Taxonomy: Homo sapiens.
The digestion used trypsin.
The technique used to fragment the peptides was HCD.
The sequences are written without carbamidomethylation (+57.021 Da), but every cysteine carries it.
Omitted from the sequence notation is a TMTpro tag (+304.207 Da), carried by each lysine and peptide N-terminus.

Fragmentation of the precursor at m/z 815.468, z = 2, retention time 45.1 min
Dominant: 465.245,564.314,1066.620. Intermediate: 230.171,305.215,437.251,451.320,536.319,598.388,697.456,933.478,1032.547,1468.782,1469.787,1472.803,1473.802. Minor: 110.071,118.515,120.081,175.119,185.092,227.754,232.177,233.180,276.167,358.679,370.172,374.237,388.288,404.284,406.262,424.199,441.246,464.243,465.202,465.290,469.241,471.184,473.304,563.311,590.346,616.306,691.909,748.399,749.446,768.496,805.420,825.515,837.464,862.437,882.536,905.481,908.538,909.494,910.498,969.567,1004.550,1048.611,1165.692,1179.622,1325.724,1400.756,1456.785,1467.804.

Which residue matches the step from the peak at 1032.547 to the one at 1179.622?
gap=147.075; residue=phenylalanine (F); residue mass=147.068

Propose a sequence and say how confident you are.
CVPSGGAVFK (99%)

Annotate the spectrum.
451.32 y1
598.39 y2
697.46 y3
768.50 y4
825.52 y5
882.54 y6
969.57 y7
1066.62 y8
1165.69 y9
465.25 b1
564.31 b2
748.40 b4
805.42 b5
862.44 b6
933.48 b7
1032.55 b8
1179.62 b9
1048.61 y8-H2O
437.25 a1
536.32 a2
905.48 a7
1004.55 a8
185.09 int. PS
370.17 int. PSGGA
469.24 int. PSGGAV
120.08 Imm-F
305.22 whole tag

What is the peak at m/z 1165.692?
The peak at m/z 1165.692 is y9: the last 9 residues (VPSGGAVFK), charge 1+.

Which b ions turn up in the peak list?
b1, b2, b4, b5, b6, b7, b8 and b9.

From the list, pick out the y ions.
y1, y2, y3, y4, y5, y6, y7, y8 and y9.